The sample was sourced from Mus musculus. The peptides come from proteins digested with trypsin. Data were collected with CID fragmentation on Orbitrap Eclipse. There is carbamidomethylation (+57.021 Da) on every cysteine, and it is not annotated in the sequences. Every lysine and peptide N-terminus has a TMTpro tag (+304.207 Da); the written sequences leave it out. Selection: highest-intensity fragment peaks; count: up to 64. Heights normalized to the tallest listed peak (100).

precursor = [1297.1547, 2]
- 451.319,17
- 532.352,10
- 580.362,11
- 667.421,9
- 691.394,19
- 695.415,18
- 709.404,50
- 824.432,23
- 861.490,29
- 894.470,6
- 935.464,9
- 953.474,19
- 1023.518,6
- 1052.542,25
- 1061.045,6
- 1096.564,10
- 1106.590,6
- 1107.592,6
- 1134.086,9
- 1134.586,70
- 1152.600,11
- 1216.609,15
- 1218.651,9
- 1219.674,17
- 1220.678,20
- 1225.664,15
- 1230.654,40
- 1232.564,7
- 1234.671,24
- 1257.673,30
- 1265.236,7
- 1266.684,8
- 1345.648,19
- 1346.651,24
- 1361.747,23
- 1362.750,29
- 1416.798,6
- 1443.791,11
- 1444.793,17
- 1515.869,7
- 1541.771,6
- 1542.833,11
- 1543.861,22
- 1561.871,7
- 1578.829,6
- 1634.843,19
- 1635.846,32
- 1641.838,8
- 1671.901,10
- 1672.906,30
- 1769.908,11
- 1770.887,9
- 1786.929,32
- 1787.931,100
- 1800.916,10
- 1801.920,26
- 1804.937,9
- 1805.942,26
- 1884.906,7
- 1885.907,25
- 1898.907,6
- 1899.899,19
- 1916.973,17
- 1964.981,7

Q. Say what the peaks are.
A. y1 +K = 451.319, y2 +E = 580.362, y3 +E = 709.404, y4 +D = 824.432, y5 +E = 953.474, y6 +V = 1052.542, y9 +IPV = 1361.747, y12 +GSE = 1634.843, y14 +PS[Phospho] = 1898.907, b2 +AR = 532.352, b3 +Y = 695.415, b8 = 1232.564, b9 +I = 1345.648, b11 +PV = 1541.771, b14 +VED = 1884.906, y3-H2O = 691.394, y5-H2O = 935.464, y8-H2O = 1230.654, y14-H3PO4 = 1800.916, b5-H3PO4 = 861.490, b8-H3PO4 = 1134.586, b11-H3PO4 = 1443.791, b13-H3PO4 = 1671.901, b14-H3PO4 = 1786.929, a3 = 667.421, b9 isotope = 1346.651, y9 isotope = 1362.750, b11-H3PO4 isotope = 1444.793, y12 isotope = 1635.846

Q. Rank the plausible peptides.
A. ARYPS[Phospho]GSEIPVVEDEEK
Certainty: 95%